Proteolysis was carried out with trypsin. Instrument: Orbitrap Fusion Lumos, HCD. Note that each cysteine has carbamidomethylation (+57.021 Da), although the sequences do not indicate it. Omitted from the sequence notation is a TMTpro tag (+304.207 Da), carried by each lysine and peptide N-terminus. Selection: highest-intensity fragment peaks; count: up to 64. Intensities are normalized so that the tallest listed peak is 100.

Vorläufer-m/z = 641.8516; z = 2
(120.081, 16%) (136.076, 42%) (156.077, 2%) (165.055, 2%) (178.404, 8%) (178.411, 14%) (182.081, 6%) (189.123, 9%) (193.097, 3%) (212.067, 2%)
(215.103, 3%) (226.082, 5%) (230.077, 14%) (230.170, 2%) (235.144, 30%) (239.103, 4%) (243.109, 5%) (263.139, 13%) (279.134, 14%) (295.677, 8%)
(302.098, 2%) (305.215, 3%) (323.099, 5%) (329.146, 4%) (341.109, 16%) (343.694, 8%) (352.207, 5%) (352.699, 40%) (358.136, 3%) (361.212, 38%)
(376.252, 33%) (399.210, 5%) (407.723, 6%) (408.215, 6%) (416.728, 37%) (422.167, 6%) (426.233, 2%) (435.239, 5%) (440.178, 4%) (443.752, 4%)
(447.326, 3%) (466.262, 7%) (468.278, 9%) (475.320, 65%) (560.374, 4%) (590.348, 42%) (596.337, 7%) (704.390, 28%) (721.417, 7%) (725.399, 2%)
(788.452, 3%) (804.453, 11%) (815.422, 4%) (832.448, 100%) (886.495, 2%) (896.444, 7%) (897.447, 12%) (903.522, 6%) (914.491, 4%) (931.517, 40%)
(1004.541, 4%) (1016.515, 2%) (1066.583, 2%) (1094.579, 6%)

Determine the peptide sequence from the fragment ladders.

Precursor record: m/z 641.8516 | charge 2+ | neutral mass 1281.689 Da.

Stepping through the b ions from the N-terminus, beginning from a proton (1.007):
b1 376.252: +375.245 = A with the terminal +304.21
b2 475.320: +99.068 = V
b3 590.348: +115.028 = D
b4 704.390: +114.042 = N
b5 832.448: +128.058 = Q
b6 931.517: +99.069 = V
b7 1094.579: +163.062 = Y
The last b ion falls 170.11 short of MH+ minus water, which corresponds to a mass that would fit A + V, or G + L/I

These steps get as far as AVDNQVY{170.11}, leaving the gaps open.

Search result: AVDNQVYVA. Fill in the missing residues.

- VA: calculated 170.106, observed 170.11
Calculated mass 1281.689 Da; observed 1281.689 Da.

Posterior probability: 99%
Peak labels: b5 = 832.448, b2 = 475.320, b3 = 590.348, Y immonium = 136.076, b6 = 931.517, b1 = 376.252, internal-VY-CO = 235.144, b4 = 704.390, internal-DN = 230.077, internal-VY = 263.139, a5 = 804.453, y2 = 189.123, b7 = 1094.579, a6 = 903.522, internal-NQ = 243.109, b6-NH3 = 914.491, b5-NH3 = 815.422, internal-VDN = 329.146, internal-DNQ = 358.136, internal-VD = 215.103, a2 = 447.326, intact tag = 305.215, a7 = 1066.583